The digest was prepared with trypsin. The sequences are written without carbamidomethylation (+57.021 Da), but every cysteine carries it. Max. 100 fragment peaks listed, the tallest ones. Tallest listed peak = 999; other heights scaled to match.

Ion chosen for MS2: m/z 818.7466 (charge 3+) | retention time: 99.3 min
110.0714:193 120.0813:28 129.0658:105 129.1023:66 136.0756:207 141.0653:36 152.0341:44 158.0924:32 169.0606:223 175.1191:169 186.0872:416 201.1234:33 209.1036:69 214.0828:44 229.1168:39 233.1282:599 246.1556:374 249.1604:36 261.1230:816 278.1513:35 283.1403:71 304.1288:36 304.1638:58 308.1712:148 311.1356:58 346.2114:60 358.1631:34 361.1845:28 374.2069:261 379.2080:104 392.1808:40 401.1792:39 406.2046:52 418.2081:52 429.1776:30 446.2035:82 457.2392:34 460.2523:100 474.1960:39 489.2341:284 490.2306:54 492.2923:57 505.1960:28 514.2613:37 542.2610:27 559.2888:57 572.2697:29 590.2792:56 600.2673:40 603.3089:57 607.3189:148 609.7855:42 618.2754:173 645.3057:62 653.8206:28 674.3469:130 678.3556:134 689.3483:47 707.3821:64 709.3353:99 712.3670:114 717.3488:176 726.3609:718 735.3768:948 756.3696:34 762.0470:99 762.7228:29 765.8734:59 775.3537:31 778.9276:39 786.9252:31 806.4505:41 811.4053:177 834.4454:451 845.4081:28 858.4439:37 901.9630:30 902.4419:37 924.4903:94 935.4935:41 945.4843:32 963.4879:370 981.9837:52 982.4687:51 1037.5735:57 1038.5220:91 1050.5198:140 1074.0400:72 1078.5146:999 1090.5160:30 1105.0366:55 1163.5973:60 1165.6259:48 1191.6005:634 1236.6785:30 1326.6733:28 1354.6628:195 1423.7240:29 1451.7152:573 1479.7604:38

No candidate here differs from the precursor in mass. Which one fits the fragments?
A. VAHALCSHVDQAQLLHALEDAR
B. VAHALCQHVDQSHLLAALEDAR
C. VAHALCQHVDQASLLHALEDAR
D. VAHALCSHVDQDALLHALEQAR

(A)
The matched b and y ions number 27 for A, 14 for B, 20 for C and 15 for D.

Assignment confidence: 99%
Fragment assignments: imm H = 110.0714, y1-NH3 = 158.0924, y1 = 175.1191, y2 = 246.1556, b3 = 308.1712, y3 = 361.1845, b4 = 379.2080, y7++ = 406.2046, y4 = 490.2306, b5 = 492.2923, y5 = 603.3089, b11++ = 609.7855, b12++ = 645.3057, y6 = 674.3469, b13++ = 709.3353, y20+++ = 762.0470, b14++ = 765.8734, y7 = 811.4053, y15++ = 858.4439, y16++ = 901.9630, y8 = 924.4903, y17++ = 981.9837, y9 = 1037.5735, y18++ = 1038.5220, y19++ = 1074.0400, b10 = 1090.5160, b20++ = 1105.0366, y10 = 1165.6259, y11 = 1236.6785, y13 = 1479.7604